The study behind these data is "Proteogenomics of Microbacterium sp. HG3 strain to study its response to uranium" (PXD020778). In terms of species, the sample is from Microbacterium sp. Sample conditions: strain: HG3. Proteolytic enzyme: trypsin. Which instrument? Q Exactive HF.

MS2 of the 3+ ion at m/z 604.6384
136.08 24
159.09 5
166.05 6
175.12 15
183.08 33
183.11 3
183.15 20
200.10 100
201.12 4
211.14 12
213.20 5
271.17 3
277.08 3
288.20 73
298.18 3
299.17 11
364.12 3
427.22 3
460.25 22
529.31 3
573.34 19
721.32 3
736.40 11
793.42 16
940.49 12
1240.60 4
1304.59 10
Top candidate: AQVPLSEM(ox)FGYIGDLR - 99%
Modified residues: oxidation on M8; Precursor error: +0.6 ppm; Bond coverage: 9 of 15
Assignments:
- 200.10: b2
- 288.20: y2
- 183.08: b2-NH3
- 136.08: immonium Y
- 460.25: y4
- 183.15: int. PL-CO
- 573.34: y5
- 793.42: y7
- 175.12: y1
- 940.49: y8
- 211.14: int. PL
- 299.17: b3
- 736.40: y6
- 201.12: int. LS
- 427.22: int. PLSE
- 183.11: int. LS-H2O
- 298.18: int. PLS
- 721.32: int. PLSEM(ox)F
- 277.08: int. EM(ox)
- 364.12: int. SEM(ox)
- 271.17: a3